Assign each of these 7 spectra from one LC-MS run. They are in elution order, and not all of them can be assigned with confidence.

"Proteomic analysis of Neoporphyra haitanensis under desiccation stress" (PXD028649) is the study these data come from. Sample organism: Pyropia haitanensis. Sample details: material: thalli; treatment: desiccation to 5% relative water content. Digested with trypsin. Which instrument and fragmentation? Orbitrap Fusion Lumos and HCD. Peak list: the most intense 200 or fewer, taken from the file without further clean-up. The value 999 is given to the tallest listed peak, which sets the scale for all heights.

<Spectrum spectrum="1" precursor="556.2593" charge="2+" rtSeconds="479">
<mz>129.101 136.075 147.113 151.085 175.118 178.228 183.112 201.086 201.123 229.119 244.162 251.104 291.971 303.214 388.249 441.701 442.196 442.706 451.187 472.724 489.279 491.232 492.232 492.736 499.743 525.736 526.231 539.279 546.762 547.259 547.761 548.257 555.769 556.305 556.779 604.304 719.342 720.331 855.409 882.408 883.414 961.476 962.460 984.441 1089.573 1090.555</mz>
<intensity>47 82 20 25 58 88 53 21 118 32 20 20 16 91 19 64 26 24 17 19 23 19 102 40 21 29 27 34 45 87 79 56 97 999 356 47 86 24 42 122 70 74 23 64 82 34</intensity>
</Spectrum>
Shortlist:
1. EVYDDADKR with an M+1 precursor (99%)
Explained peaks: y1 175.118; y2 303.214; y4 489.279; y5 604.304; y6 719.342; y7 882.408; y7 2+ 441.701; y8 2+ 491.232; b2 229.119; a2 201.123; precursor-H2O 2+ 546.762; imm(Y) 136.075; precursor-H2O 2+ M+1 547.259; precursor-H2O 2+ M+2 547.761; y7 M+1 883.414

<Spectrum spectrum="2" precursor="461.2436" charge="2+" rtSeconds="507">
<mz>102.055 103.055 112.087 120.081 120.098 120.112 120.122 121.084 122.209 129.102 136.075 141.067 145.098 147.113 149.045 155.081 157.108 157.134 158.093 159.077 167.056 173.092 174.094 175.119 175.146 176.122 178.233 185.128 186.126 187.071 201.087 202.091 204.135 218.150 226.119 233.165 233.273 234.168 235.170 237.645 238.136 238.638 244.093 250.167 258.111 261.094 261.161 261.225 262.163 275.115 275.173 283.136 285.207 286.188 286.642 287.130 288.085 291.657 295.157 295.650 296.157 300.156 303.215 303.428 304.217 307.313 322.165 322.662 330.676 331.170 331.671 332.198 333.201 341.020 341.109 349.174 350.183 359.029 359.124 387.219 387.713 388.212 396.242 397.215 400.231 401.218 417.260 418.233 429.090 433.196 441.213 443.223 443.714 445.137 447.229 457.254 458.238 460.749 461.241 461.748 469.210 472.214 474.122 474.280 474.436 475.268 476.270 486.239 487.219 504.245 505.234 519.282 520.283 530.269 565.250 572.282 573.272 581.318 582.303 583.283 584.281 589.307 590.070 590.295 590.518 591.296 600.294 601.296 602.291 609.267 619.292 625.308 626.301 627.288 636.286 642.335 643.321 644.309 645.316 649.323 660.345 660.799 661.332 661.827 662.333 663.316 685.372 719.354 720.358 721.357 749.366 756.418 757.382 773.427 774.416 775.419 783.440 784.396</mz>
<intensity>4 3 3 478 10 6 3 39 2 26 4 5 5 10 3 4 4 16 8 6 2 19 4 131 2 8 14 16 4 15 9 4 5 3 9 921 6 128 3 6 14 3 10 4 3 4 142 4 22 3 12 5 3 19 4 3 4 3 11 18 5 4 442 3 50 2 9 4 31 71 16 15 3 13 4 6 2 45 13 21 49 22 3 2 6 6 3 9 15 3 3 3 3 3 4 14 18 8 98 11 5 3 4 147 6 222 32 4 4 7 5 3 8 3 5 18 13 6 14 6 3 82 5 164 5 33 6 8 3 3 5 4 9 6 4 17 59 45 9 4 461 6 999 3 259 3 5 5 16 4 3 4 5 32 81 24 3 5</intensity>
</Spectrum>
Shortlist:
1. FIADGN[+0.9840]KR (99%)
Explained peaks: y1 175.119; y2 303.215; y4 475.268; y4 2+ 238.136; y5 590.295; y5 2+ 295.650; y6 661.332; y6 2+ 331.170; y7 774.416; y7 2+ 387.713; b2 261.161; b3 332.198; b4 447.229; b5 504.245; y1-H2O 157.108; y1-NH3 158.093; y2-H2O 285.207; y2-NH3 286.188; y3-H2O 400.231; y3-NH3 401.218; y4-H2O 457.254; y4-NH3 458.238; y5-H2O 572.282; y5-NH3 573.272; y5-H2O 2+ 286.642; y6-H2O 643.321; y6-NH3 644.309; y6-H2O 2+ 322.165; y6-NH3 2+ 322.662; y7-H2O 756.418; y7-NH3 757.382; b5-H2O 486.239; a2 233.165; internal-IA-CO 157.134; internal-AD-CO 159.077; internal-IA 185.128; internal-AD 187.071; internal-ADG 244.093; internal-DGN[+0.9840] 288.085; internal-IAD 300.156; internal-ADGN[+0.9840] 359.124; imm(R-NH3) 112.087; imm(F) 120.081; y1 M+1 176.122; a2 M+1 234.168; a2 M+2 235.170; y4 2+ M+1 238.638; b2 M+1 262.163; y2 M+1 304.217; y6 2+ M+1 331.671; b3 M+1 333.201; y7 2+ M+1 388.212; y4 M+1 476.270; y5 M+1 591.296; y6-NH3 M+1 645.316; y6 M+1 662.333; y7 M+1 775.419

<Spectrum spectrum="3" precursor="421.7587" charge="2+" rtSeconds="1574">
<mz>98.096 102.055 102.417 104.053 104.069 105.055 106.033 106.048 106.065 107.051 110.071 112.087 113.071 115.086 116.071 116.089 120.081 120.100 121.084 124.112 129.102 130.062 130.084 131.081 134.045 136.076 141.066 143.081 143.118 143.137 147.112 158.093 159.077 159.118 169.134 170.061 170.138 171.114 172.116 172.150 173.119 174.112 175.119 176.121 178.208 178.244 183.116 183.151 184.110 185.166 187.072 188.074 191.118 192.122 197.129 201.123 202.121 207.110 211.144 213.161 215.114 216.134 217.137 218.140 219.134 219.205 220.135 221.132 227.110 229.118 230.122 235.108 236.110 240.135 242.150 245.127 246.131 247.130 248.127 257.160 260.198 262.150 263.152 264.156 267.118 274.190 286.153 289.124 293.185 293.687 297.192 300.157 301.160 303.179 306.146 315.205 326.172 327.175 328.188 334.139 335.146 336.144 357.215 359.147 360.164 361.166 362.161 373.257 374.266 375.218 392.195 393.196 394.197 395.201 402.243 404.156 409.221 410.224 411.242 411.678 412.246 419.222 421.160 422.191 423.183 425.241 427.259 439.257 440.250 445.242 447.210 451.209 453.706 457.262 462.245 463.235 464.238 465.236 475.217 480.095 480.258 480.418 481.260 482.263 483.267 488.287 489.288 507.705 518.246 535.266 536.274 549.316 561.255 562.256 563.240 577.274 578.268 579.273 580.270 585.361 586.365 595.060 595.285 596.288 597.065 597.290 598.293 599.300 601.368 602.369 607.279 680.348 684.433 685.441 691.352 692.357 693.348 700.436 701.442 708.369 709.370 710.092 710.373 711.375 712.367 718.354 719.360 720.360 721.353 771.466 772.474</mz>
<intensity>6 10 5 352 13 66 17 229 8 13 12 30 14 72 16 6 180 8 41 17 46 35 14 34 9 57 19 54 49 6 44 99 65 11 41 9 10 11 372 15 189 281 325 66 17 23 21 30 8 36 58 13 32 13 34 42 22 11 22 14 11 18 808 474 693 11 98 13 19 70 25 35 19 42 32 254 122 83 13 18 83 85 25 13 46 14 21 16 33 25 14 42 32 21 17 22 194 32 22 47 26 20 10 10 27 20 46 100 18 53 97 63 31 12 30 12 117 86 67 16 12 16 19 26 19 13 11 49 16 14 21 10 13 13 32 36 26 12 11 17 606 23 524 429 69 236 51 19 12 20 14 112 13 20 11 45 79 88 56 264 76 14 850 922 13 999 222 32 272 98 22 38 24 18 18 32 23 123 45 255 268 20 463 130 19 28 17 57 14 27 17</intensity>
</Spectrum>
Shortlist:
1. AAVLN[+0.9840]VVR (85%)
Explained peaks: y1 175.119; y2 274.190; y3 373.257; y4 488.287; y5 601.368; y6 700.436; y7 771.466; b2 143.081; b3 242.150; y1-NH3 158.093; y2-NH3 257.160; a2 115.086; imm(R-NH3) 112.087; a2 M+1 116.089; y1 M+1 176.121; y4 M+1 489.288; y5 M+1 602.369; y6 M+1 701.442; y7 M+1 772.474

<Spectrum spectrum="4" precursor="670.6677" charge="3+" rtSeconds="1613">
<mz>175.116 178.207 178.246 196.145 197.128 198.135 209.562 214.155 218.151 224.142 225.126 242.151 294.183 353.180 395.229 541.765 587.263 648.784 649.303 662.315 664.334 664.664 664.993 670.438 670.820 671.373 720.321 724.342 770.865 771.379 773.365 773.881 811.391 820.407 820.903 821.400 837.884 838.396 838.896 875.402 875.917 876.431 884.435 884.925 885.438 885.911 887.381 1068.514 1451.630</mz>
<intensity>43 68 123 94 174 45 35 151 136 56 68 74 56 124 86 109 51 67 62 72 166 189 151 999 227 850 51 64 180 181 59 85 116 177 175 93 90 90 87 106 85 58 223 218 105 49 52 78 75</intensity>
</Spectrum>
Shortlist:
1. QIQVTDRDELSYDEVAK with an M+1 precursor (90%)
Explained peaks: y2 218.151; y7 811.391; y13 2+ 770.865; y14 2+ 820.407; y15 2+ 884.435; b2 242.151; y15-NH3 2+ 875.917; b2-H2O 224.142; b2-NH3 225.126; b3-NH3 353.180; b9-NH3 1068.514; b13-H2O 2+ 773.365; b14-H2O 2+ 837.884; b14-NH3 2+ 838.396; a2 214.155; precursor-H2O 3+ 664.334; precursor-H2O 3+ M+1 664.664; precursor-H2O 3+ M+2 664.993; y14 2+ M+1 820.903; y14 2+ M+2 821.400; b14-NH3 2+ M+1 838.896

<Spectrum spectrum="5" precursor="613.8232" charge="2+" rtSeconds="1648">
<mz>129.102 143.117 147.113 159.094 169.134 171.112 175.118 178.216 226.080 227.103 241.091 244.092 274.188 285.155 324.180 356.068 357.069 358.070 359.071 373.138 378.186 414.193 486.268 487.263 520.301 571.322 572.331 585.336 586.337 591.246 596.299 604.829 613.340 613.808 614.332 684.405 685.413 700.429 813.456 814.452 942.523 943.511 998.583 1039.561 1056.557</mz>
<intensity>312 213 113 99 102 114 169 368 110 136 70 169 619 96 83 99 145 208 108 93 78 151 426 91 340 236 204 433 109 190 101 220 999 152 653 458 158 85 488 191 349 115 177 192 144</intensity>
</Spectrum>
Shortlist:
1. GINEEVVPDVR (99%)
Explained peaks: y1 175.118; y2 274.188; y4 486.268; y5 585.336; y6 684.405; b2 171.112; b3 285.155; a2 143.117; internal-NE-H2O 226.080; internal-NE 244.092; internal-NEE 373.138; y5 M+1 586.337; y6 M+1 685.413

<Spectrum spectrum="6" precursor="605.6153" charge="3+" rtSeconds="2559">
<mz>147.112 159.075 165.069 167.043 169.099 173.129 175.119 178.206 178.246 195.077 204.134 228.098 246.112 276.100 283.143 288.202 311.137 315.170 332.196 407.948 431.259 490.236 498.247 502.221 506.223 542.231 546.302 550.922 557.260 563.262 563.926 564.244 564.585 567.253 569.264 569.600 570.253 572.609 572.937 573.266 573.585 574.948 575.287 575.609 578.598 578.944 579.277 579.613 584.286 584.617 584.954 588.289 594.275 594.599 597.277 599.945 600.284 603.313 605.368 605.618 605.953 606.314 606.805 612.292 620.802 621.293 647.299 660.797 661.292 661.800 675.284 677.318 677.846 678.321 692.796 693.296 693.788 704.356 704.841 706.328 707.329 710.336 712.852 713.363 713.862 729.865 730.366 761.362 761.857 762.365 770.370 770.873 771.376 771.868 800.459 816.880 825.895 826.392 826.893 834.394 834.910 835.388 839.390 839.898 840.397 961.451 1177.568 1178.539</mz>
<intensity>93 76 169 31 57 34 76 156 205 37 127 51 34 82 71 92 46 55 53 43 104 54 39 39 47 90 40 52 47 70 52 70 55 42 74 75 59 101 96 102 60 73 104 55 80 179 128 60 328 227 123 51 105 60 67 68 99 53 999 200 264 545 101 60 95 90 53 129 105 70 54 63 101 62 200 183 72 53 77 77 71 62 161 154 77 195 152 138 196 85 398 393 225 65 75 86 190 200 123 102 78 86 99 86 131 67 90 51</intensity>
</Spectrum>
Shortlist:
1. M[+15.9949]QDAITSVINAADVQGK and a calcium ion in place of two protons (+37.947 Da), position not fixed by the fragments (90%)
Explained peaks: y1 147.112; y2 204.134; y3 332.196; y4 431.259; y12 2+ 620.802; y14 2+ 712.852; y15 2+ 770.370; y16 2+ 834.394; b2 276.100; y3-NH3 315.170; y15-H2O 2+ 761.362; y15-NH3 2+ 761.857; b6-CH4SO 612.292; precursor-NH3 3+ 599.945; precursor-NH3 3+ M+1 600.284; y15-NH3 2+ M+1 762.365; y15 2+ M+1 770.873; y15 2+ M+2 771.376

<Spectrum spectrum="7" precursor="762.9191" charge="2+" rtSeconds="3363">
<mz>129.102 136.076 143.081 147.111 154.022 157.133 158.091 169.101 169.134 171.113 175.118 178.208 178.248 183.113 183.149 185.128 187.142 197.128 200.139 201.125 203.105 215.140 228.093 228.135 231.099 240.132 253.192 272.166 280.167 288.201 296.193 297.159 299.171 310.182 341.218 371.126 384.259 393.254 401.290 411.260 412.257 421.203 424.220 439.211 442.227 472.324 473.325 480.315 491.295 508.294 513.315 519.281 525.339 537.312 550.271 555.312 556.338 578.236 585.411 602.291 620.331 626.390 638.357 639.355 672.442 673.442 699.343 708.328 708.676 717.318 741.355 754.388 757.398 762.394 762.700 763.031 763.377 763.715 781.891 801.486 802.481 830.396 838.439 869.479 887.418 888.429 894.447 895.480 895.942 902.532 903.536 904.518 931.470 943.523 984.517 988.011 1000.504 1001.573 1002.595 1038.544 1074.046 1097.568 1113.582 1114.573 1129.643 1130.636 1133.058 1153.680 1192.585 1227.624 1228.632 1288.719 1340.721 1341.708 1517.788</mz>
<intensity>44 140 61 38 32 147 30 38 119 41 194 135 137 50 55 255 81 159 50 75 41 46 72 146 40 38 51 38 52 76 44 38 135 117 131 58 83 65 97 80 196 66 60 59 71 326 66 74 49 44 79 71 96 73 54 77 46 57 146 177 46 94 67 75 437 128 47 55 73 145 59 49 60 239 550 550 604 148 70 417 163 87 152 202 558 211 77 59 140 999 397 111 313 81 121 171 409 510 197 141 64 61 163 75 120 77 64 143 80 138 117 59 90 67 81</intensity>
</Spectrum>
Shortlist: no confident match